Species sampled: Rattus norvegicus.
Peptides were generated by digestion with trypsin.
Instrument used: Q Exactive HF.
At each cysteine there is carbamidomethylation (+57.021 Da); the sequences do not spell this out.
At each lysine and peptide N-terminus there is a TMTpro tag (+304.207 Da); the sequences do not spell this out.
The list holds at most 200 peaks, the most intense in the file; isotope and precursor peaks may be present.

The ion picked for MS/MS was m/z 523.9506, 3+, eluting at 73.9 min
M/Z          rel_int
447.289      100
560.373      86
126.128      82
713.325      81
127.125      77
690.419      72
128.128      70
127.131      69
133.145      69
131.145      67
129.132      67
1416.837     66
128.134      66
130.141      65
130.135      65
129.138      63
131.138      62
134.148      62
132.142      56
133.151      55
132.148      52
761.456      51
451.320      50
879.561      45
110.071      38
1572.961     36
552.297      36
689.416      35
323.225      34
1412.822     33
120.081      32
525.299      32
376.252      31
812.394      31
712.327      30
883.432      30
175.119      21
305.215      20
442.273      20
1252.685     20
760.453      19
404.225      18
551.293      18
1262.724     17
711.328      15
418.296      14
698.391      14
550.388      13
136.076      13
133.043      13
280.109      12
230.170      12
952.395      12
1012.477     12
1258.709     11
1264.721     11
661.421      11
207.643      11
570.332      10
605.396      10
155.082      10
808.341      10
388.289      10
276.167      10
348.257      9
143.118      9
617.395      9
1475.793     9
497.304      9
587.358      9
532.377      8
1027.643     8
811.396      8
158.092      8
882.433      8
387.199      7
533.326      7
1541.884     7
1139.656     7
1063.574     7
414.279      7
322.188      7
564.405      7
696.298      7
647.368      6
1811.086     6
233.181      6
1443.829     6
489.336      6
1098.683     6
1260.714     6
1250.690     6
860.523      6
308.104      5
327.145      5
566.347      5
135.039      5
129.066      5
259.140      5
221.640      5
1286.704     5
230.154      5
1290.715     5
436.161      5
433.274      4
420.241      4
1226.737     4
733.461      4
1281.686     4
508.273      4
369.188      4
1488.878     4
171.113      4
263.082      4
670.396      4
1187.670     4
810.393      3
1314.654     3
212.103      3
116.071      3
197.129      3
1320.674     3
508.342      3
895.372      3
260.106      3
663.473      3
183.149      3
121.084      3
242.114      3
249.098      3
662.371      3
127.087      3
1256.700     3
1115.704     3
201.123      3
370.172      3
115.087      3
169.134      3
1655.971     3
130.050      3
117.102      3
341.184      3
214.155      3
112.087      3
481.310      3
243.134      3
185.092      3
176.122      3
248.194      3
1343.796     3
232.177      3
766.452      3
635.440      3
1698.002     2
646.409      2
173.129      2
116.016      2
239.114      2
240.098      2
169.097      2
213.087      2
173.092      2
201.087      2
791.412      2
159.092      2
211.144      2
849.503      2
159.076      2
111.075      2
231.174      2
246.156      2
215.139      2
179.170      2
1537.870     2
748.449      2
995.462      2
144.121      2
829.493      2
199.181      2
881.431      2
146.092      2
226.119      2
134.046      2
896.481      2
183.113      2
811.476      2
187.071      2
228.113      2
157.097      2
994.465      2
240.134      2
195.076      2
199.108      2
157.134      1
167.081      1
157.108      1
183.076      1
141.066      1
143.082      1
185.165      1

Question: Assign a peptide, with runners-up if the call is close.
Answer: AALEAVCFQTR
Match confidence: very high

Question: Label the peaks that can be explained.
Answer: {"447.289": "b2", "560.373": "b3", "126.128": "reporter ion", "127.125": "reporter ion", "128.128": "reporter ion", "127.131": "reporter ion", "133.145": "reporter ion", "131.145": "reporter ion", "129.132": "reporter ion", "128.134": "reporter ion", "130.141": "reporter ion", "130.135": "reporter ion", "129.138": "reporter ion", "131.138": "reporter ion", "134.148": "reporter ion", "132.142": "reporter ion", "133.151": "reporter ion", "132.148": "reporter ion", "689.416": "b4", "120.081": "immonium F", "376.252": "b1", "175.119": "y1", "305.215": "whole tag", "760.453": "b5", "404.225": "y3", "551.293": "y4", "711.328": "y5", "133.043": "immonium C(cam)", "661.421": "a4", "276.167": "y2", "348.257": "a1", "532.377": "a3", "158.092": "y1-NH3", "387.199": "y3-NH3", "259.140": "y2-NH3", "810.393": "y6", "121.084": "immonium F iso1", "112.087": "immonium R-NH3", "176.122": "y1 iso1", "881.431": "y7", "134.046": "immonium C(cam) iso1", "157.108": "y1-H2O"}

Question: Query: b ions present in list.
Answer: b1, b2, b3, b4 and b5.

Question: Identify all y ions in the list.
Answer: y1, y2, y3, y4, y5, y6 and y7.

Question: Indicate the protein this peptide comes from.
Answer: Glycerol kinase (Gk, Q63060), residues 401 to 411; it is shared, with other genes numbering 2.

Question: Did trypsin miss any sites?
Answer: Missed cleavages: none.